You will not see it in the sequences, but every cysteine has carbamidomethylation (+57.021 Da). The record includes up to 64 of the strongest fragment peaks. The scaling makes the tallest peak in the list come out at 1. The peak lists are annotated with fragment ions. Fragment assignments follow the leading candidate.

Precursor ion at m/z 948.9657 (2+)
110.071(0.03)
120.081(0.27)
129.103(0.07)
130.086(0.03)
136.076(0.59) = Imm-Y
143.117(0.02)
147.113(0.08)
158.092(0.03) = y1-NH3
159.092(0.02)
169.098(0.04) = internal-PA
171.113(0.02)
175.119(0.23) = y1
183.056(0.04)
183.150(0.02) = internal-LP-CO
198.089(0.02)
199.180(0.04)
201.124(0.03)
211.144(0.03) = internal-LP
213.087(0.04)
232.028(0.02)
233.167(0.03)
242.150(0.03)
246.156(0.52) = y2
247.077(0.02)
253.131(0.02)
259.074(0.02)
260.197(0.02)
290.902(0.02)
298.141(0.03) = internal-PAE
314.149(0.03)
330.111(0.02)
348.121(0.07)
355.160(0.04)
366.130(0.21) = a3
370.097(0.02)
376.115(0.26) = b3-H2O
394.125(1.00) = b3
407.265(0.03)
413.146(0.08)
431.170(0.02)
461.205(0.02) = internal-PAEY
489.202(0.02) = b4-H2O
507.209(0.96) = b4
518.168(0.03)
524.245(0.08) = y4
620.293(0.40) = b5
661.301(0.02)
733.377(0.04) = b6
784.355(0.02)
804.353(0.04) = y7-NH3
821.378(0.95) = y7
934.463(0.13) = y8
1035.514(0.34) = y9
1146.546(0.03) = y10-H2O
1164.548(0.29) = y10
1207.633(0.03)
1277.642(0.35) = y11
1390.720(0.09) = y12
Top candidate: [+27.9949]-DSYLILETLPAEYDAR - strong, 85%; or none of these - very weak, 15%
Mods: formylation on the N-terminus
Precursor error: +0.8 ppm
Bond coverage: 10 of 15
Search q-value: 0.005
Measured neutral mass: 1895.917 Da
Stretches of unproven order: D1-Y3, P10-E12, Y13-D14

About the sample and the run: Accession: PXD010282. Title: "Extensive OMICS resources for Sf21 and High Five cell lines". Species listed for the study: Spodoptera frugiperda and Trichoplusia ni. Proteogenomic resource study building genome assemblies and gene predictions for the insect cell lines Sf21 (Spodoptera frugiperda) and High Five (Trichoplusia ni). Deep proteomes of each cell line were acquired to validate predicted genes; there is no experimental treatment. The protease used was trypsin. Where isotope peaks gave a fragment's charge, it was converted to its singly charged m/z.